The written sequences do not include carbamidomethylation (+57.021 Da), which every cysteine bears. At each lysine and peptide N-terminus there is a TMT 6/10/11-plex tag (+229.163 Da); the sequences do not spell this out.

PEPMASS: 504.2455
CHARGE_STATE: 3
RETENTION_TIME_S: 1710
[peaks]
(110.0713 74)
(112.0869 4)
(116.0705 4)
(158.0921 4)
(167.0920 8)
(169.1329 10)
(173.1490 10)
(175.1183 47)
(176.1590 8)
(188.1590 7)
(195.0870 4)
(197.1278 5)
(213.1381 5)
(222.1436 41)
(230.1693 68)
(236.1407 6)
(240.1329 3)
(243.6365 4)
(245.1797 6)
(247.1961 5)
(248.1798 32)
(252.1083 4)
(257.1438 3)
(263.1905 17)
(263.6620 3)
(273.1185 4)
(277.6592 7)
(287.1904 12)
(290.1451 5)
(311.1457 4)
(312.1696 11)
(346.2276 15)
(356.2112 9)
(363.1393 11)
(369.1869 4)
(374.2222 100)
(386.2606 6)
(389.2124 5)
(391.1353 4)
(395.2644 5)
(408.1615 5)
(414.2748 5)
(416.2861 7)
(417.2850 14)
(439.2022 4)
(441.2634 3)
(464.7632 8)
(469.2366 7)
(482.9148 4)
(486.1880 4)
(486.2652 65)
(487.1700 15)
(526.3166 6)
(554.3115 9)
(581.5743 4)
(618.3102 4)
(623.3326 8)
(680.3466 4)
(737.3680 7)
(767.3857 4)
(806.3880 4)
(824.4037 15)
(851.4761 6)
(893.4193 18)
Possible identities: {"GSPM[Oxidation]S[Dehydrated]SGGHPVDR": "80%", "GSPM[Oxidation]SS[Dehydrated]GGHPVDR": "10%"}
The site of the modification is ambiguous.
Ions assigned for the leading candidate: 110.0713 = imm H, 112.0869 = imm R-NH3, 158.0921 = y1-NH3, 167.0920 = internal-GH-CO, 169.1329 = internal-PV-CO, 175.1183 = y1, 195.0870 = internal-GH, 197.1278 = internal-PV, 230.1693 = cleaved tag, 243.6365 = y4^2, 252.1083 = internal-GGH, 273.1185 = y2-NH3, 287.1904 = b1, 290.1451 = y2, 312.1696 = y5^2, 346.2276 = a2, 356.2112 = b2-H2O, 369.1869 = y7^2, 374.2222 = b2, 389.2124 = y3, 469.2366 = y4-NH3, 482.9148 = p-CH4SO^3, 486.2652 = y4, 554.3115 = b4-CH4SO, 618.3102 = b4, 623.3326 = b5-CH4SO, 680.3466 = y6, 737.3680 = y7, 767.3857 = b7-CH4SO, 806.3880 = y8-H2O, 824.4037 = y8, 893.4193 = y9

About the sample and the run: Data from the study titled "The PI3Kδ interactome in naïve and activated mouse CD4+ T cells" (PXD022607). The sample was prepared from Mus musculus. The sample: material: CD4+ T cell blasts; extract: streptavidin affinity purification; mixed: p110δ-AviTag vs control pull-down, unstimulated vs TCR-stimulated. Peptides were produced with trypsin as the protease. The mass spectrometer used was Q Exactive Plus, with HCD as the fragmentation method.